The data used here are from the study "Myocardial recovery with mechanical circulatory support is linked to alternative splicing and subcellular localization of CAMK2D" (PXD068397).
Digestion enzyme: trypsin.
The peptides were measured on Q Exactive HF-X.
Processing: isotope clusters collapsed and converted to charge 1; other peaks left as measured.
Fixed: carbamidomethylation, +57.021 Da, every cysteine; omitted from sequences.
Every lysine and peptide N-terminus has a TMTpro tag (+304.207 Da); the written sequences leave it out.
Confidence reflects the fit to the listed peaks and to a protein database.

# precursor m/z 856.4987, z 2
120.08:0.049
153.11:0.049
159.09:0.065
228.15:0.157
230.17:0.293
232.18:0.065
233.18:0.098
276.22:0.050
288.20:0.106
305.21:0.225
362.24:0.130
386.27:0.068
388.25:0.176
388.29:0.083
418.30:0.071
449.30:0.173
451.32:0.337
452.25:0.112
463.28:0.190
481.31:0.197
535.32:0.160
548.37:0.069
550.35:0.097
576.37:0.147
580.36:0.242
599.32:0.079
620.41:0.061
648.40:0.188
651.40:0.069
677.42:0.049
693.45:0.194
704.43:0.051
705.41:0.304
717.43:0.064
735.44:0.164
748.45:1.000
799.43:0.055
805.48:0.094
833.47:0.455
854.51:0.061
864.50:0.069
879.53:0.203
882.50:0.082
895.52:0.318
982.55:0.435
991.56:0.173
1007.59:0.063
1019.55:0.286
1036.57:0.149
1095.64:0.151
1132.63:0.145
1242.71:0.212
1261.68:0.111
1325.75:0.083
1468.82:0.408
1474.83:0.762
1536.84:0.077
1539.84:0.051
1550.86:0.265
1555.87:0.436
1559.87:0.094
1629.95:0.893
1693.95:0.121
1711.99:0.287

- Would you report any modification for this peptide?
  No reportable modification.

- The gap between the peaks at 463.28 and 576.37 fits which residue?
  Measured gap 113.09 versus residue mass 113.08: a match to leucine or isoleucine (L/I).

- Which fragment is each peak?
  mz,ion
159.09,immonium W
305.21,cleaved tag
362.24,b1
451.32,y1
463.28,b2
548.37,a3
576.37,b3
580.36,y2
677.42,a4
693.45,y3
705.41,b4
805.48,a5
833.47,b5
879.53,y4
991.56,a6
1007.59,y5
1019.55,b6
1132.63,b7
1261.68,b8
1711.99,parent

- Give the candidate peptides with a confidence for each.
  {"GTLEQWIEK": "almost certain, 99%"}

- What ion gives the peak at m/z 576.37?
  Assignment for m/z 576.37: b3, i.e. the first 3 residues (GTL), charge 1+.

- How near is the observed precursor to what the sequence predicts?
  m/z calculated: 856.4974. Resulting error: +1.6 ppm.